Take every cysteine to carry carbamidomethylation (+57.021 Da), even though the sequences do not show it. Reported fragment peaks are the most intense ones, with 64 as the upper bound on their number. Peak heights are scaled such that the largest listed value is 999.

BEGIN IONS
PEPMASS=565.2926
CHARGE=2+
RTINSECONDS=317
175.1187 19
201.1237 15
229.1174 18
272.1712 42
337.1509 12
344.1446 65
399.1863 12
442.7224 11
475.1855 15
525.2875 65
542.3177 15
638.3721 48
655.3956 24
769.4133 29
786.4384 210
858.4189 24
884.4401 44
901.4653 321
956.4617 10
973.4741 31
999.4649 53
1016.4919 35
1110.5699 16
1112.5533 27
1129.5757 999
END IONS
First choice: LDDMINRPR, probability 0.99
PTMs: none | Formula: C46H80N16O15S | Calculated monoisotopic mass: 1128.5710 Da | Backbone bonds with an ion: 7 of 8 | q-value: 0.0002 | Residues whose order the peaks leave open: N6-R7
Fragment ions: y(1) at 175.1187, a(2) at 201.1237, b(2) at 229.1174, y(2) at 272.1712, b(3) at 344.1446, y(7)-NH3++ at 442.7224, b(4) at 475.1855, y(4)-NH3 at 525.2875, y(4) at 542.3177, y(5)-NH3 at 638.3721, y(5) at 655.3956, y(6)-NH3 at 769.4133, y(6) at 786.4384, b(7) at 858.4189, y(7)-NH3 at 884.4401, y(7) at 901.4653, y(8)-NH3 at 999.4649, y(8) at 1016.4919, parent at 1129.5757

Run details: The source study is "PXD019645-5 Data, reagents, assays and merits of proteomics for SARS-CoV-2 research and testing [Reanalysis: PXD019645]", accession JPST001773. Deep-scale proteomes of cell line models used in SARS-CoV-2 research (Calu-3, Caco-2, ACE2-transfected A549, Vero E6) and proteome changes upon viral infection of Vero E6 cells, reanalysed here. The proteins were cleaved with trypsin. Spectra were acquired on Orbitrap Fusion Lumos.